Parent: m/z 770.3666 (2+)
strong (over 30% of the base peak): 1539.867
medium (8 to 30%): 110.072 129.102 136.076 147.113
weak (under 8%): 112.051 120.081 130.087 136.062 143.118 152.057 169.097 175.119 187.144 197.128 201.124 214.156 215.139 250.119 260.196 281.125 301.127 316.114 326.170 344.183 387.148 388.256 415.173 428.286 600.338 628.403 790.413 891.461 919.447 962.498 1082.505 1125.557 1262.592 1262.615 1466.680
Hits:
  (+57.02)-GYHYATC(+57.02)LEGALK | 70%
Fragment assignments:
  147.113 y1
  260.196 y2
  388.256 y4
  790.413 y7
  891.461 y8
  962.498 y9
  1125.557 y10
  1262.615 y11
  415.173 b3
  129.102 y1-H2O
  130.087 y1-NH3
  250.119 a2
  110.072 Imm-H
  136.076 Imm-Y

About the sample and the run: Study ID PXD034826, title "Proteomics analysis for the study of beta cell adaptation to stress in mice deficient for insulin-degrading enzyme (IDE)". The sample under study is from Mus musculus. Sample details: strain: NOD; material: pancreatic islets. Protease: trypsin. Analysis was carried out on timsTOF. Fragment peaks have been charge-reduced to 1+ wherever their charge could be determined.